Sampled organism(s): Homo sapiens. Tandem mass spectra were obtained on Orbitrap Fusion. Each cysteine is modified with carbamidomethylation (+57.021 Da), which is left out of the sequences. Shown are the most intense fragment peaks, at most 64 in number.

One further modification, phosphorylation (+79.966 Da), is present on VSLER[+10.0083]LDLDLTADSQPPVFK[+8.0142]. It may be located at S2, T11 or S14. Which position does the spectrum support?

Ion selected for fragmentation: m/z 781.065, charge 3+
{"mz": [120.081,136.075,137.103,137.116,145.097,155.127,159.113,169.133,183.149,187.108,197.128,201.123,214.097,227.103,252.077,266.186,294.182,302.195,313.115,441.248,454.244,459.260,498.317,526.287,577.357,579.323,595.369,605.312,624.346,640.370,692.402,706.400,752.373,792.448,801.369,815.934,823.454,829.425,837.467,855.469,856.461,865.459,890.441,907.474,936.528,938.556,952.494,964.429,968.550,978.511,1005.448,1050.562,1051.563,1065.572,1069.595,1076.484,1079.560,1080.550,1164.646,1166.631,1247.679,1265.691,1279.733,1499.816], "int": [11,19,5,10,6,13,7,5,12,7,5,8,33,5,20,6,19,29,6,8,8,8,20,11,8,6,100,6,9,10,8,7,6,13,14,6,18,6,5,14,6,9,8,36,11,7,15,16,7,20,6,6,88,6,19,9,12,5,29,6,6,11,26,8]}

VSLER[+10.0083]LDLDLTADS[+79.9663]QPPVFK[+8.0142], with S14 as the site. A modification at S14 accounts for y8 at 1005.448, y9 at 1076.484 and b11 at 1265.691, whereas one at T11 does not. ion(s): b7 at 823.454, b9 at 1051.563 and b10 at 1164.646 | fits: S14 | does not fit: S2.

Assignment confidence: 0.99
Ion assignments: 120.081 Imm-F, 137.116 y1-H2O, 155.127 y1, 159.113 a2, 169.133 internal PV-CO, 187.108 b2, 197.128 internal PV, 201.123 internal SL, 294.182 internal PPV, 302.195 y2, 441.248 internal PPVF, 454.244 y8-H3PO4^2, 498.317 y4, 526.287 b9^2, 595.369 y5, 624.346 b11-H2O^2, 706.400 y6-NH3, 792.448 y7-H3PO4, 801.369 b14-NH3^2, 823.454 b7, 907.474 y8-H3PO4, 936.528 b8, 978.511 y9-H3PO4, 1005.448 y8, 1051.563 b9, 1076.484 y9, 1079.560 y10-H3PO4, 1080.550 y10-H3PO4 13C, 1164.646 b10, 1247.679 b11-H2O, 1265.691 b11